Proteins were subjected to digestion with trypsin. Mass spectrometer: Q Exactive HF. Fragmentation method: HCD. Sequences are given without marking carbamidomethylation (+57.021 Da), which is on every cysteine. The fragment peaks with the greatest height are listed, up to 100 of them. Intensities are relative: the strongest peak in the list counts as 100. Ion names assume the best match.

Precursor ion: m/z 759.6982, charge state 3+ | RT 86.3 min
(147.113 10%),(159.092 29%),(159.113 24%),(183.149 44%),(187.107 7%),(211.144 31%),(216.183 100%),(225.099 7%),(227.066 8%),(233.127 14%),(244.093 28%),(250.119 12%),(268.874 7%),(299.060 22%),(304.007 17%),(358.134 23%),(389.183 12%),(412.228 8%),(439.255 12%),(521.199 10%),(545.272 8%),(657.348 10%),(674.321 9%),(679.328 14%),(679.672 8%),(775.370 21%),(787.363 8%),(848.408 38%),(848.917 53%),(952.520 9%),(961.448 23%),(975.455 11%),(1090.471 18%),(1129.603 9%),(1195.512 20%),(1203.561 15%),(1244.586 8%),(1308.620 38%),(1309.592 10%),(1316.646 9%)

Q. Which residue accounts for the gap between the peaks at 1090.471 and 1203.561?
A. A residue mass of 113.084, that of leucine or isoleucine (L/I), matches the observed gap of 113.090.

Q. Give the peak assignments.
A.
m/z 147.113: y1 +K
m/z 412.228: y3 +HQ
m/z 674.321: y5 +DF
m/z 775.370: y6 +T
m/z 961.448: y7 +W
m/z 545.272: b5
m/z 975.455: b9
m/z 1090.471: b10 +D
m/z 1203.561: b11 +L
m/z 1316.646: b12 +L
m/z 159.092: immonium W

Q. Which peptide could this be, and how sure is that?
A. KMDAVVEDSDLLWTDFHQK, 0.99

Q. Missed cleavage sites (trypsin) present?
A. The sequence shows 1: after K1.

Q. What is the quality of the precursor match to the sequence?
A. Against the calculated m/z of 759.7001, the error is -2.4 ppm.